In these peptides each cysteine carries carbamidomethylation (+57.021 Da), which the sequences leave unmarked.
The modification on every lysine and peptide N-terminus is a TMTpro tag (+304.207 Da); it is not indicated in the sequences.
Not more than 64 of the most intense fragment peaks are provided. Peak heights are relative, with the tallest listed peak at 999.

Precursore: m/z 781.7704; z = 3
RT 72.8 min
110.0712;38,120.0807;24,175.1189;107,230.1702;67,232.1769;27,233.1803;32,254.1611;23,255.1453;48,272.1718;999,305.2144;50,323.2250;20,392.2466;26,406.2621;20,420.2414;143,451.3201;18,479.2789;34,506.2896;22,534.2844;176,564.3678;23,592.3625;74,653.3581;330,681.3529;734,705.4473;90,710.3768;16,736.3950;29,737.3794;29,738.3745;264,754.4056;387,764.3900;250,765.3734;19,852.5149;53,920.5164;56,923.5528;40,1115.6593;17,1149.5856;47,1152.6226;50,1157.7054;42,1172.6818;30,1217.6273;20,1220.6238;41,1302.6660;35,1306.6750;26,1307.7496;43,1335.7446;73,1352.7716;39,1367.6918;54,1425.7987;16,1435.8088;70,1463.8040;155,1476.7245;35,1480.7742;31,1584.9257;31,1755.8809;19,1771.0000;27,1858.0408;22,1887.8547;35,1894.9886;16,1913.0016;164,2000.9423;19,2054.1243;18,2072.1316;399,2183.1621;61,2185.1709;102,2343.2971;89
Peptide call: SSIIFAGGDKWSVDPR (almost certain, 99%)
Formula: C94[13C]14H169N23[15N]4O30; Error: +0.6 ppm; Source protein: Neuronal growth regulator 1 (Negr1, Q9Z0J8); Organism: Rattus norvegicus; Observed mass: 2342.289 Da; Residues the ladder does not order: G7-D9, V13-D14
Identified fragments:
| m/z | ion |
|---|---|
| 175.1189 | y_1 +R |
| 272.1718 | y_2 +P |
| 392.2466 | b_1 +S |
| 479.2789 | b_2 +S |
| 592.3625 | b_3 +I |
| 705.4473 | b_4 +I |
| 852.5149 | b_5 +F |
| 923.5528 | b_6 +A |
| 1152.6226 | b_9 +GGD |
| 1584.9257 | b_10 +K |
| 1771.0000 | b_11 +W |
| 1858.0408 | b_12 +S |
| 2072.1316 | b_14 +VD |
| 254.1611 | y_2-H2O |
| 255.1453 | y_2-NH3 |
| 920.5164 | b_12-H2O^2 |
| 2054.1243 | b_14-H2O |
| 564.3678 | a_3 |
| 2343.2971 | precursor |
| 120.0807 | imm F |
| 305.2144 | tag ion |

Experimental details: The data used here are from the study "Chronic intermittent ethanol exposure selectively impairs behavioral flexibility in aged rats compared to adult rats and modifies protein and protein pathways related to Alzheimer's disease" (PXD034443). The sample is from Rattus norvegicus. Sample details: material: hippocampus; time: aged (70 weeks old at start); tmt mix: ethanol gavage and water gavage rats; fraction: 14. The digest was prepared with trypsin. Instrument = Q Exactive HF.